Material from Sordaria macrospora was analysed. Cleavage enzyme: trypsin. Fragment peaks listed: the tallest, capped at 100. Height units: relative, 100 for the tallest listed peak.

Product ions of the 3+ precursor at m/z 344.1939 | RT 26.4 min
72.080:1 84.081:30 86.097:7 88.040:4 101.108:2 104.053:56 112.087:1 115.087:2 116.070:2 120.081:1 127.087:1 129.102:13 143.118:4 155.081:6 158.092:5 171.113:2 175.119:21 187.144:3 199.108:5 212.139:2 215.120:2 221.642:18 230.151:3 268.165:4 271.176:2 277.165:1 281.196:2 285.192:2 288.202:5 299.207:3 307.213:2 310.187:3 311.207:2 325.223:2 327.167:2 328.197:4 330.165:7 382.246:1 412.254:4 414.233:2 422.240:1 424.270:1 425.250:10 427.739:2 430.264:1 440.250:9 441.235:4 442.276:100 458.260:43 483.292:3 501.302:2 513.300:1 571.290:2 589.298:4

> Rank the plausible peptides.
1. KTIDMPGLR | confident

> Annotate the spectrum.
m/z 84.08: K-NH3 immonium
m/z 86.10: L/I immonium
m/z 88.04: D immonium
m/z 101.11: a1
m/z 104.05: M immonium
m/z 112.09: R-NH3 immonium
m/z 127.09: int(PG-CO)
m/z 143.12: int(GL-CO)
m/z 155.08: int(PG)
m/z 158.09: y1-NH3
m/z 171.11: int(GL)
m/z 175.12: y1
m/z 212.14: b2-H2O
m/z 221.64: y4++
m/z 230.15: b2
m/z 268.17: int(PGL)
m/z 271.18: y2-NH3
m/z 288.20: y2
m/z 325.22: b3-H2O
m/z 328.20: y3-NH3
m/z 330.17: int(TID)
m/z 425.25: y4-NH3
m/z 430.26: a4
m/z 440.25: b4-H2O
m/z 441.24: b4-NH3
m/z 442.28: y4
m/z 458.26: b4
m/z 571.29: b5-H2O
m/z 589.30: b5

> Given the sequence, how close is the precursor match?
The calculated m/z equals 344.1953; accordingly, the error equals -4.1 ppm.

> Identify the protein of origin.
Uncharacterized protein (SMACR_00311, A0A8S9A492), residues 113 to 121.

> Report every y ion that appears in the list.
y1, y2 and y4.

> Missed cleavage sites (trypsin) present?
No cut occurred after K1, so the count is 1.